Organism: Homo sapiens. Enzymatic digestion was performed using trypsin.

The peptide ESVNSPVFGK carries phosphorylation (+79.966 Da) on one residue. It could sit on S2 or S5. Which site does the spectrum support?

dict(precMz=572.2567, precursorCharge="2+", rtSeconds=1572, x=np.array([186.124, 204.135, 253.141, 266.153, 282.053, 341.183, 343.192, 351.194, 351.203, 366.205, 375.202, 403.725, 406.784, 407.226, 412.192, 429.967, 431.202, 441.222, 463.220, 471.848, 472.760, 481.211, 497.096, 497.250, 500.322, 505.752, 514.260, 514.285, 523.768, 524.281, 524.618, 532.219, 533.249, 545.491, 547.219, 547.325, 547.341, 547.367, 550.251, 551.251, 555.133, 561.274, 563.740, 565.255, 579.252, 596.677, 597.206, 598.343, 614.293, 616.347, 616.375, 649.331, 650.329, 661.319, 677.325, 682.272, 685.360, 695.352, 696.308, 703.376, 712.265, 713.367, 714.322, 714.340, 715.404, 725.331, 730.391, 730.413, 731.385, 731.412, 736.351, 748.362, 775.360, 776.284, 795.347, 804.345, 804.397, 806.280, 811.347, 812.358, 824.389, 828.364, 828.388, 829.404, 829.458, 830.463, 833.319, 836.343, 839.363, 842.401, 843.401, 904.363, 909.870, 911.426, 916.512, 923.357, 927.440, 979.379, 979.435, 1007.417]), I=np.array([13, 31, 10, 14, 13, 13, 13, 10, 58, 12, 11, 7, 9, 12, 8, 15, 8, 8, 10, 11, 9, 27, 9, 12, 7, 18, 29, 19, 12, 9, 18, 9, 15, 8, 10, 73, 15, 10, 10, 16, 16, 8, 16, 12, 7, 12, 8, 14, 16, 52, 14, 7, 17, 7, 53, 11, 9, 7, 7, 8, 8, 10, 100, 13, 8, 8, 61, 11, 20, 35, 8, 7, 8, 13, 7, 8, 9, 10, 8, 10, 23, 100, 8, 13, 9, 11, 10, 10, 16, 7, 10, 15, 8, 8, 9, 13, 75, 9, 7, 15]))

Evidence: y6+ at 714.322, y7+ at 828.364 and y8+ at 927.440. Fits S5. Does not fit S2. Modification site S5, peptide ESVNS[Phospho]PVFGK.

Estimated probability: 99%
Ions assigned: 204.14 y2+, 351.20 y3+, 547.33 y5+, 714.32 y6+, 828.36 y7+, 927.44 y8+, 186.12 y2-H2O+, 616.35 y6-H3PO4+, 696.31 y6-H2O+, 730.39 y7-H3PO4+, 811.35 y7-NH3+, 829.46 y8-H3PO4+, 776.28 b7-NH3+, 842.40 b8-H3PO4+, 923.36 b8-NH3+, 979.38 b9-H2O+, 563.74 prec-NH3++